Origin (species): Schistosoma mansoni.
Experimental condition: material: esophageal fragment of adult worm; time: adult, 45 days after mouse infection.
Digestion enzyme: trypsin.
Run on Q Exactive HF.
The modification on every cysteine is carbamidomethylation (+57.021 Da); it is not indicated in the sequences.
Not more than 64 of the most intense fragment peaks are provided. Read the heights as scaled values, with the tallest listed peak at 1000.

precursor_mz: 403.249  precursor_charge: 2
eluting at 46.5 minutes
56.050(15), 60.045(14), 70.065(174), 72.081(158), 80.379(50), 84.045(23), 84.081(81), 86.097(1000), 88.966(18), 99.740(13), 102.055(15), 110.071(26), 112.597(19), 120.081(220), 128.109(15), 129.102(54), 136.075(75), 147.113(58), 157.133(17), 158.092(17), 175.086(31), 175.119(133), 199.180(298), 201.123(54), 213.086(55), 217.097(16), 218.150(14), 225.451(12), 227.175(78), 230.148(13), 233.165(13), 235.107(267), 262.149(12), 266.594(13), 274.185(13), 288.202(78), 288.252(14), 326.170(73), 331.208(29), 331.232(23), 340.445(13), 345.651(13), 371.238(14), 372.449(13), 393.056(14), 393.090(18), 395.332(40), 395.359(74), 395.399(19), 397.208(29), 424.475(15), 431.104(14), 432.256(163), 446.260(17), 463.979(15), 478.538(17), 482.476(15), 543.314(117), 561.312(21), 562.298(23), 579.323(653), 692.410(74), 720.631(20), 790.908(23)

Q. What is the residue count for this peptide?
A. Residues: 7.

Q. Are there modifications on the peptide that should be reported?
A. No, there is none to report.

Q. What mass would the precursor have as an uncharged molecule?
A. 804.483 Da, which is the difference m/z − 1.00728 multiplied by 2.

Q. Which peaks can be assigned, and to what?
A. y1 175.119 | y2 274.185 | y3 331.208 | y4 432.256 | y5 579.323 | y6 692.410 | b2 227.175 | y1-NH3 158.092 | y5-H2O 561.312 | y5-NH3 562.298 | a2 199.180 | imm V 72.081 | imm L/I 86.097 | imm F 120.081

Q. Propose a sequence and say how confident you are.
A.
1. LLFTGVR: near certain

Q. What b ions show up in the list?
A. b2.